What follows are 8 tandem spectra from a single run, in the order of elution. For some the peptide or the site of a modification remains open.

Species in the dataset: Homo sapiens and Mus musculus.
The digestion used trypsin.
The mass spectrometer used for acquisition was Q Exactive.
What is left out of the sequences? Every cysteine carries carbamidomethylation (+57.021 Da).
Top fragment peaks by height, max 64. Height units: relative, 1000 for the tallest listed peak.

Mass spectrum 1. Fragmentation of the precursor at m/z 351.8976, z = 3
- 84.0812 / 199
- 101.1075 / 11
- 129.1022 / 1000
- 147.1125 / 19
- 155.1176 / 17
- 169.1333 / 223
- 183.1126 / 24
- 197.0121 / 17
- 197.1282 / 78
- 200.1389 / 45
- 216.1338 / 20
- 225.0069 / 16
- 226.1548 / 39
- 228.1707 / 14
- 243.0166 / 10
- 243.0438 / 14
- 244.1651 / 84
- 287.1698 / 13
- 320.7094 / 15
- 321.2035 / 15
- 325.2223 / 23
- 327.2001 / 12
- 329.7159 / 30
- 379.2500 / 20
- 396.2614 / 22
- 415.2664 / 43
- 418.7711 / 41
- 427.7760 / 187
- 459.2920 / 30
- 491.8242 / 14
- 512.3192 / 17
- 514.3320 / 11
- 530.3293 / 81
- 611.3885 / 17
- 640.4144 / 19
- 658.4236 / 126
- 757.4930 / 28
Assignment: AKPVKASKPK
Probability correct: 99%
Could also be: none in contention
Elemental formula: C48H88N14O12; Species: Homo sapiens; Precursor neutral mass: 1052.671 Da
Annotation: y1-H2O = 129.1022, Imm-K-NH3 = 84.0812, y8++ = 427.7760, y6 = 658.4236, y2 = 244.1651, y5 = 530.3293, b2 = 200.1389, internal-KASK = 415.2664, y8-H2O++ = 418.7711, y2-H2O = 226.1548, y6++ = 329.7159, y4 = 459.2920, y7 = 757.4930, b2-NH3 = 183.1126, internal-KPV = 325.2223, b4 = 396.2614, y7++ = 379.2500, y1 = 147.1125, y6-H2O = 640.4144, internal-PVKASK = 611.3885, y5-H2O = 512.3192, y6-NH3++ = 321.2035, y6-H2O++ = 320.7094, y9++ = 491.8242, internal-KAS = 287.1698, Imm-K = 101.1075

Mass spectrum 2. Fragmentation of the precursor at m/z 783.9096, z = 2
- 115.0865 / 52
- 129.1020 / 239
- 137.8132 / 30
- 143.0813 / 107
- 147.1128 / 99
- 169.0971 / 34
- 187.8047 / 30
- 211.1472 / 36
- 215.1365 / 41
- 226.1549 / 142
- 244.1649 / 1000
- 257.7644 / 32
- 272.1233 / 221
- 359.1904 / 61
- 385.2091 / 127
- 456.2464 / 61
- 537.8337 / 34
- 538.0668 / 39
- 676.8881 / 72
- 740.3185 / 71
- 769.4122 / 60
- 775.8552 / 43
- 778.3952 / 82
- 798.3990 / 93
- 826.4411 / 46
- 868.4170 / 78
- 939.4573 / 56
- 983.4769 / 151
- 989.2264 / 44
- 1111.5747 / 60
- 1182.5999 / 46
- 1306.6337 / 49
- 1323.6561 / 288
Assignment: AAELAKGQGPGEVDPK
Probability correct: 99%
Could also be: none in contention
Elemental formula: C67H111N19O24; Species: Homo sapiens; Precursor neutral mass: 1565.805 Da
Annotation: y2 = 244.1649, b14 = 1323.6561, y1-H2O = 129.1020, b3 = 272.1233, y10 = 983.4769, y2-H2O = 226.1549, b4 = 385.2091, b2 = 143.0813, y1 = 147.1128, y8 = 798.3990, y3 = 359.1904, b5 = 456.2464, b8 = 769.4122, y11 = 1111.5747, a2 = 115.0865, b14-NH3 = 1306.6337, b9 = 826.4411, y12 = 1182.5999

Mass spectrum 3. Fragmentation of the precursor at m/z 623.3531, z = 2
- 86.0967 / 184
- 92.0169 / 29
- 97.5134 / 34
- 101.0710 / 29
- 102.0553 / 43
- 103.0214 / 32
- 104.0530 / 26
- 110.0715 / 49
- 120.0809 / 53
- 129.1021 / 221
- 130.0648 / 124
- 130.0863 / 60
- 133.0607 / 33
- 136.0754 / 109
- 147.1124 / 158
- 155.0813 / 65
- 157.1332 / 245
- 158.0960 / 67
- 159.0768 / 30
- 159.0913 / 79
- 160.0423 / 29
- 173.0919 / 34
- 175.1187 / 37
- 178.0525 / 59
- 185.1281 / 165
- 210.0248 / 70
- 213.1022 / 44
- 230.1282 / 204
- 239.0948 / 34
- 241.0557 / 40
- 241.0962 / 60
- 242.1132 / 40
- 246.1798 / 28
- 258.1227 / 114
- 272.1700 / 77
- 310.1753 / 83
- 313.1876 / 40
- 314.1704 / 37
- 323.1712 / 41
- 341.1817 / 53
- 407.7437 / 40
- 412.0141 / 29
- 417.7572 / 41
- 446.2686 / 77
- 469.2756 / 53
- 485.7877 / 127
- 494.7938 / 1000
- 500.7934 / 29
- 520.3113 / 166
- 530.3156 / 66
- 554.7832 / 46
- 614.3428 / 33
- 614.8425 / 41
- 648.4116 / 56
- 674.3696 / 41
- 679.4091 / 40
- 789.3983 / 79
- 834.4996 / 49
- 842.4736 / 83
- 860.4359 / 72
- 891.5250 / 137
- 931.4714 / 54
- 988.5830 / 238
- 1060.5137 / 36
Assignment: WAPGSVKPIYK
Probability correct: 99%
Could also be: none in contention
Elemental formula: C61H92N14O14; Species: Homo sapiens; Precursor neutral mass: 1244.692 Da
Annotation: y9++ = 494.7938, y9 = 988.5830, y1-H2O = 129.1021, a2 = 230.1282, Imm-L/I = 86.0967, y4 = 520.3113, y1 = 147.1124, y8 = 891.5250, y9-H2O++ = 485.7877, b2 = 258.1227, Imm-Y = 136.0754, y2 = 310.1753, Imm-W = 159.0913, y8++ = 446.2686, y10++ = 530.3156, internal-PG = 155.0813, y1-NH3 = 130.0863, y5 = 648.4116, internal-PGSV = 341.1817, internal-PGSVK = 469.2756, y7 = 834.4996, y7++ = 417.7572, precursor-NH3++ = 614.8425, internal-PGS = 242.1132, precursor-H2O++ = 614.3428

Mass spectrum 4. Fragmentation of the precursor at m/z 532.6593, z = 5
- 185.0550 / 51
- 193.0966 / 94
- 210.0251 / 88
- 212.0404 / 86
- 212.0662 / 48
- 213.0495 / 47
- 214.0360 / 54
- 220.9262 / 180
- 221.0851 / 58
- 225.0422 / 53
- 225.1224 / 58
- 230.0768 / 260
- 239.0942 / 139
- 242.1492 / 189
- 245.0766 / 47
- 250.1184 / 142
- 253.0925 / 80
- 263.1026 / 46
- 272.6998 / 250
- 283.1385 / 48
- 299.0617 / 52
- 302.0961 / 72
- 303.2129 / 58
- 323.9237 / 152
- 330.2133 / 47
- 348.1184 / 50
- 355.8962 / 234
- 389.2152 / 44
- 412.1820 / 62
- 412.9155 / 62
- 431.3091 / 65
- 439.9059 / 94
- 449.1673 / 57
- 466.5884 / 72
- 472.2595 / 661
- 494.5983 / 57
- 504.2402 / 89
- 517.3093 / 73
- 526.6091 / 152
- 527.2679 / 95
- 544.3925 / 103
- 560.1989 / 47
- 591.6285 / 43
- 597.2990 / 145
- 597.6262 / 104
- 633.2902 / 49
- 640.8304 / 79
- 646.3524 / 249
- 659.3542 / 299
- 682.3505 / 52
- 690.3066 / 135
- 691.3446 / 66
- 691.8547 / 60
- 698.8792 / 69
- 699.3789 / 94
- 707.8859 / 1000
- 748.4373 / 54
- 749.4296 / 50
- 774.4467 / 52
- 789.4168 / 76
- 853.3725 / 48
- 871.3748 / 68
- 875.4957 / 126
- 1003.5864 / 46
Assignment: IQFDEGYDNYPGQEKTDDLKKR
Probability correct: 99%
Could also be: none in contention
Elemental formula: C116H175N31O41; Species: Homo sapiens; Precursor neutral mass: 2658.260 Da
Annotation: y12++ = 707.8859, y12+++ = 472.2595, y11++ = 659.3542, internal-DN = 230.0768, y4++ = 272.6998, b2 = 242.1492, y13+++ = 526.6091, b6 = 690.3066, y7 = 875.4957, y4 = 544.3925, y12-NH3++ = 699.3789, y11+++ = 439.9059, b4 = 504.2402, y13++ = 789.4168, internal-DEG = 302.0961, y12-H2O++ = 698.8792, y3 = 431.3091, internal-PGQE = 412.1820, y2 = 303.2129, b2-NH3 = 225.1224, internal-FDEG = 449.1673, y6 = 774.4467, b5 = 633.2902, internal-PGQ = 283.1385, b7 = 853.3725, internal-DE = 245.0766, y5++ = 330.2133, y8 = 1003.5864, internal-FD = 263.1026, b3 = 389.2152

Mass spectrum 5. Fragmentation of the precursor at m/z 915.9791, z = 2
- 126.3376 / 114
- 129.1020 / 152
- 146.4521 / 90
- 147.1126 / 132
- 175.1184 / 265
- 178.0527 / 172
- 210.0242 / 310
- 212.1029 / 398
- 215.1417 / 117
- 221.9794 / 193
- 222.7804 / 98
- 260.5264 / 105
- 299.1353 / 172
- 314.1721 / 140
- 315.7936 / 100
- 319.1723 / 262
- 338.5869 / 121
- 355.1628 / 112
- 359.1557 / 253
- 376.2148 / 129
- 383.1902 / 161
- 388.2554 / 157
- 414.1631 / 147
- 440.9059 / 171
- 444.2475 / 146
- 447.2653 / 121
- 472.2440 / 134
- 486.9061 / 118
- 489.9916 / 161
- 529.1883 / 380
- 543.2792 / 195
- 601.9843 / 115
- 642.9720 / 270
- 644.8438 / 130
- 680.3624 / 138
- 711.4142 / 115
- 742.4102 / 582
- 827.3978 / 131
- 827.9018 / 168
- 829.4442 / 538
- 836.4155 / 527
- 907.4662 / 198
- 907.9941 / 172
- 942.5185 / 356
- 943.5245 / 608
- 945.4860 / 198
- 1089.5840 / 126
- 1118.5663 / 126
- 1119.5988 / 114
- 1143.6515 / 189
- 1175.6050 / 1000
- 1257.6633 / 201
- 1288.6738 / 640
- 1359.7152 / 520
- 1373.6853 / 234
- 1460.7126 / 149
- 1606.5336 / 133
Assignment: ASAELALGENSEVLKSGR
Probability correct: 90%
Could also be: none in contention
Elemental formula: C76H131N23O29; Species: Homo sapiens; Precursor neutral mass: 1829.944 Da
Annotation: y11 = 1175.6050, y12 = 1288.6738, y13 = 1359.7152, b3-H2O = 212.1029, y1 = 175.1184, y3 = 319.1723, b4 = 359.1557, precursor-NH3++ = 907.4662, b6 = 543.2792, internal-AEL = 314.1721, y13++ = 680.3624, b5 = 472.2440, y12++ = 644.8438, y10 = 1118.5663, y4 = 447.2653
Further peaks fit a co-eluting peptide: ASPNSDDTVLSPQELQK, charge 2, m/z 914.95; its peaks: y1 = 147.1126, y3 = 388.2554, y6 = 742.4102, y7 = 829.4442, y8 = 942.5185, y11 = 1257.6633

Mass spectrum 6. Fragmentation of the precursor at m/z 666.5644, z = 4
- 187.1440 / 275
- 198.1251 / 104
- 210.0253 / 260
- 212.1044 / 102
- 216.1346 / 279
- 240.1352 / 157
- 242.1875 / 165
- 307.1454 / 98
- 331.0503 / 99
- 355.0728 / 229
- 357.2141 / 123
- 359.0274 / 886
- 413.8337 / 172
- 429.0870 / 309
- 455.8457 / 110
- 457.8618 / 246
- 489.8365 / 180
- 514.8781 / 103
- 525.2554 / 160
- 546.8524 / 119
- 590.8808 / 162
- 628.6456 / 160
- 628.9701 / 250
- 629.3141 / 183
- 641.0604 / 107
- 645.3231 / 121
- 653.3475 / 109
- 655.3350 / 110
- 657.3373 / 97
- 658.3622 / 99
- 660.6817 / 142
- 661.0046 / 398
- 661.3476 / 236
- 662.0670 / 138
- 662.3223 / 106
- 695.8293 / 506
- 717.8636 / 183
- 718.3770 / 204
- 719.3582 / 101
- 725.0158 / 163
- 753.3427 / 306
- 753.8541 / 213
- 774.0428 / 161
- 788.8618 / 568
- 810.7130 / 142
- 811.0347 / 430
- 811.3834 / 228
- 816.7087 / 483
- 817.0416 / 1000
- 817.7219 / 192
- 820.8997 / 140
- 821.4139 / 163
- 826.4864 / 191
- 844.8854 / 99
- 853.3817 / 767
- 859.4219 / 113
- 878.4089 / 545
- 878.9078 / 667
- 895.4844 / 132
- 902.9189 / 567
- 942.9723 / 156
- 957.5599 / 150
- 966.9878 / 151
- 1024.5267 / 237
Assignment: SKEEQEKVEADMIQQREEWDR
Probability correct: 90%
Could also be: none in contention
Elemental formula: C110H175N33O42S; Species: Homo sapiens; Precursor neutral mass: 2662.228 Da
Annotation: y19+++ 13C = 817.0416, y13++ = 853.3817, b15-NH3++ = 878.9078, y12++ = 788.8618, y14++ = 902.9189, b15-H2O++ = 878.4089, y10++ = 695.8293, y19+++ = 816.7087, y11++ = 753.3427, b2 = 216.1346, precursor-H2O++++ = 662.0670, internal-EKV = 357.2141, b7 = 859.4219, precursor-H2O++++ 13C = 662.3223, b2-H2O = 198.1251

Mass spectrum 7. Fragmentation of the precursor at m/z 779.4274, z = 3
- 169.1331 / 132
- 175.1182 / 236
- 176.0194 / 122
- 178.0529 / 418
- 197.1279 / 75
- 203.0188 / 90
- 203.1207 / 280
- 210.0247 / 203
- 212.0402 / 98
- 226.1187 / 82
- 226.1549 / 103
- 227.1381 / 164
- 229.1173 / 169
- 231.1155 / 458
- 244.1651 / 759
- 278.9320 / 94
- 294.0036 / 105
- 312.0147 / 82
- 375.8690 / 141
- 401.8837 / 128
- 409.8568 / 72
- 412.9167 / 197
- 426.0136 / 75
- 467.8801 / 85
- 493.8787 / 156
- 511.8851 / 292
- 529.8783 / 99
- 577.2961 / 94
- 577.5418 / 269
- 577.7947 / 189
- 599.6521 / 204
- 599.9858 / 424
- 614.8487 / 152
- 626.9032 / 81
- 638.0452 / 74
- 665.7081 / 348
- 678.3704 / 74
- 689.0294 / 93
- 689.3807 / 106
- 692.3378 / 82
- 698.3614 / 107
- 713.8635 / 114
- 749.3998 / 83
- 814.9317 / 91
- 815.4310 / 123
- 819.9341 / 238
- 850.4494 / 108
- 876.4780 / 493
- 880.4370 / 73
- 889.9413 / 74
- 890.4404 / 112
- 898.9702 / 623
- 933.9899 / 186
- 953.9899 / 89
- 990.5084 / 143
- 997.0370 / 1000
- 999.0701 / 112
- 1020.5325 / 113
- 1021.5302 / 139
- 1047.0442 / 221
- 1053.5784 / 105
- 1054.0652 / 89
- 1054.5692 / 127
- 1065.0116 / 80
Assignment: VMIPVPAGVEDGQTVRMPVGKR
Probability correct: 90%
Could also be: none in contention
Elemental formula: C101H174N30O29S2; Species: Homo sapiens; Precursor neutral mass: 2335.260 Da
Annotation: y19++ = 997.0370, y17++ = 898.9702, b2 = 231.1155, a2 = 203.1207, y1 = 175.1182, y11++ = 614.8487, y15++ 13C = 815.4310, y16++ = 850.4494, y20++ = 1053.5784, y15++ = 814.9317, internal-PAG = 226.1187

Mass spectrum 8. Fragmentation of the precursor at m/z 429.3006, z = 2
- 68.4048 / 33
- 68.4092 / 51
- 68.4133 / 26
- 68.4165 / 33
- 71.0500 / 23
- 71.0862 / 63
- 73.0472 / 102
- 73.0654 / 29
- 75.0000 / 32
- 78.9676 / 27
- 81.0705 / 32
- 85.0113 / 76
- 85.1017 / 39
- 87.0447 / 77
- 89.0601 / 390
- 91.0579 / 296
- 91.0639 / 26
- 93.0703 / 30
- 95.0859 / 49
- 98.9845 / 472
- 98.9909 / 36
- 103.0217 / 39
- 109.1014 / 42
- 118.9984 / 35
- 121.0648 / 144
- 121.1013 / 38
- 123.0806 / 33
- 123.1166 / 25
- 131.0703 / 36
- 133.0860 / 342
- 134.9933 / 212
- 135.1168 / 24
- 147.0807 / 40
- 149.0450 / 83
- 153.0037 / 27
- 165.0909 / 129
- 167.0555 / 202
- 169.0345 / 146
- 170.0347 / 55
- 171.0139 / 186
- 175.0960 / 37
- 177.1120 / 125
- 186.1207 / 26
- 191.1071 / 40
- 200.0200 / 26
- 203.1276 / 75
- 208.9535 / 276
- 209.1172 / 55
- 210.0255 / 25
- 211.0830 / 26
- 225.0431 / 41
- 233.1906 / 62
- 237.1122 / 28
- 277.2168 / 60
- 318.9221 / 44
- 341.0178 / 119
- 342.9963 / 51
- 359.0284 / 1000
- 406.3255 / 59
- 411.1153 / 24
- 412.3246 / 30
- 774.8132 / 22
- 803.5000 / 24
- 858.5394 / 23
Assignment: GKGKLKVK
Probability correct: 60%
Could also be: none in contention
Precursor neutral mass: 856.587 Da
Annotation: b2 = 186.1207